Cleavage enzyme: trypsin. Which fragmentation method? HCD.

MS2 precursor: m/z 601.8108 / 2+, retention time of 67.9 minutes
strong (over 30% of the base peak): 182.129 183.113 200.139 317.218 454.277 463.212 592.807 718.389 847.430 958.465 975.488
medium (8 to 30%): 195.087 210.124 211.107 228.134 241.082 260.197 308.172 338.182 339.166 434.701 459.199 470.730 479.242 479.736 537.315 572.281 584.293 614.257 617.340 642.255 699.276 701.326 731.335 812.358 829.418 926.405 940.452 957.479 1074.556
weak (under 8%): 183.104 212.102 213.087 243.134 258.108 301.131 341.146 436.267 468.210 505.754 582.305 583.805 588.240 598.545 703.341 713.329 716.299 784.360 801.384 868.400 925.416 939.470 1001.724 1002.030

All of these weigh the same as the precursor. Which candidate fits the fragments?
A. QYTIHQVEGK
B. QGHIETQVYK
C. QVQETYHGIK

QVQETYHGIK, listed as C. Series b and y, matched ions: 1 for A, 1 for B and 9 for C.

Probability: 99%
Matched peaks: {"internal HG": 195.09, "a2": 200.14, "b2-H2O": 210.12, "b2-NH3": 211.11, "b2": 228.13, "internal QE": 258.11, "y2": 260.20, "internal YH": 301.13, "internal HGI": 308.17, "y3": 317.22, "b3-H2O": 338.18, "b3-NH3": 339.17, "b7-H2O^2": 434.70, "y4-H2O": 436.27, "y4": 454.28, "internal TYHG": 459.20, "b8-H2O^2": 463.21, "b4-NH3": 468.21, "y8-H2O^2": 479.24, "y8-NH3^2": 479.74, "p-H2O^2": 592.81, "y5": 617.34, "y6": 718.39, "b6-H2O": 731.34, "y7-H2O": 829.42, "y7": 847.43, "b7-H2O": 868.40, "b8-H2O": 925.42, "b8-NH3": 926.41, "y8-H2O": 957.48, "y8-NH3": 958.47, "y8": 975.49, "y9": 1074.56}